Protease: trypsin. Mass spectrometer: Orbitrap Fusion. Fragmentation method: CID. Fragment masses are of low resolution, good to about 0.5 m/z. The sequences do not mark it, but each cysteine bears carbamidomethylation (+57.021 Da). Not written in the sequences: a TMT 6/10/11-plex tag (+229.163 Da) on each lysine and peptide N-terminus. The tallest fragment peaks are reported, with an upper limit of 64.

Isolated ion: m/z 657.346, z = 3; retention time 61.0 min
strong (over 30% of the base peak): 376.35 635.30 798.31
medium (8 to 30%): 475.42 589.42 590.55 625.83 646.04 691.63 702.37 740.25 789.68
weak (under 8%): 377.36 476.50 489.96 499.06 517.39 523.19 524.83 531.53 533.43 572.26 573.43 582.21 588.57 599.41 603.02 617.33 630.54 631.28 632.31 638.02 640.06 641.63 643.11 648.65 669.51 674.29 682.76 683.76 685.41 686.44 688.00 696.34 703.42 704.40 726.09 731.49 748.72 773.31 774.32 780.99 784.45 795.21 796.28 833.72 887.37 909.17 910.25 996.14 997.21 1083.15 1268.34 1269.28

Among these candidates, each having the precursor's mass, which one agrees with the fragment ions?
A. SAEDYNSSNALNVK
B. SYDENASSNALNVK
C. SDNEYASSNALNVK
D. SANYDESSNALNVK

The answer is A, SAEDYNSSNALNVK. Tally of matched b and y ions: 16 for A, 12 for B, 12 for C and 11 for D.

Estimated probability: 99%
Assignments:
y1: 376.35
y1 isotope: 377.36
y2: 475.42
y2 isotope: 476.50
b8-H2O++: 533.43
y9++: 588.57
y3: 589.42
b9++: 599.41
b10-H2O++: 625.83
b4: 632.31
y4-NH3: 685.41
y4-NH3 isotope: 686.44
b11++: 691.63
y4: 702.37
y4 isotope: 703.42
b5: 795.21
b5 isotope: 796.28
b13++: 798.31